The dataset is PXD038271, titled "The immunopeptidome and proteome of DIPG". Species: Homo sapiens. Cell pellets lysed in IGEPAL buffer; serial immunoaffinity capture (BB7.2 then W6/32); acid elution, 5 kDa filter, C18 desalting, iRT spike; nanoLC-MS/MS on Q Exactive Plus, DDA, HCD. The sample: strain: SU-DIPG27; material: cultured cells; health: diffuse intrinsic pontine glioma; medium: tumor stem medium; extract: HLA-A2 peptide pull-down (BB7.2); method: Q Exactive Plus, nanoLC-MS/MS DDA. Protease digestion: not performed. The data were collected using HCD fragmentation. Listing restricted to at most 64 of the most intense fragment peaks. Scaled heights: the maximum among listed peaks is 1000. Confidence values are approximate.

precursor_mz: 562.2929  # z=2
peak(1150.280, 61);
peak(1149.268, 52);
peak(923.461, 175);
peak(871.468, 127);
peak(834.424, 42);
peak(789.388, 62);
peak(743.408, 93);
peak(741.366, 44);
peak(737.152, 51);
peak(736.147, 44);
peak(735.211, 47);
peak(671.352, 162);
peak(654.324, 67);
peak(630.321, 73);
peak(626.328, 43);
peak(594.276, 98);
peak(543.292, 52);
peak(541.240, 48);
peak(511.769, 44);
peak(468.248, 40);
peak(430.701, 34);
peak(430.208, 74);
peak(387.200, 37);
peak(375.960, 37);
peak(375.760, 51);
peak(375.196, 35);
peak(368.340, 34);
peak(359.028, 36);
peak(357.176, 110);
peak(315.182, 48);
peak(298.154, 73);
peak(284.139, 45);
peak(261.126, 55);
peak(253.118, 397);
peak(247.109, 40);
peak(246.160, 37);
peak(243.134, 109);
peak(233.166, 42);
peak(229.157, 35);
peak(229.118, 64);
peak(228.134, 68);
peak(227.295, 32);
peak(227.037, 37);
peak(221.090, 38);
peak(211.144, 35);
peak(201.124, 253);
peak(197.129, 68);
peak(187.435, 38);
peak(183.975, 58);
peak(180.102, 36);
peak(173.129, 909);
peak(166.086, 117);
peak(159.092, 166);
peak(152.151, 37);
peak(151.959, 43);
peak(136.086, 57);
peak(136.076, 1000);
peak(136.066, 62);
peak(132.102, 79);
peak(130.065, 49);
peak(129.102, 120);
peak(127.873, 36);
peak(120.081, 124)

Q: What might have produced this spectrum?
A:
1. SIWKDIQYA, 95%

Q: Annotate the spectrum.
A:
136.076	Y immonium
159.092	W immonium
173.129	a2
201.124	b2
229.118	int. DI
253.118	y2
315.182	int. WK
357.176	int. DIQ
387.200	b3
430.208	int. WKD
543.292	int. IWKD
630.321	b5
743.408	b6
871.468	b7
923.461	y7

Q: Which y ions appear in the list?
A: y2 and y7.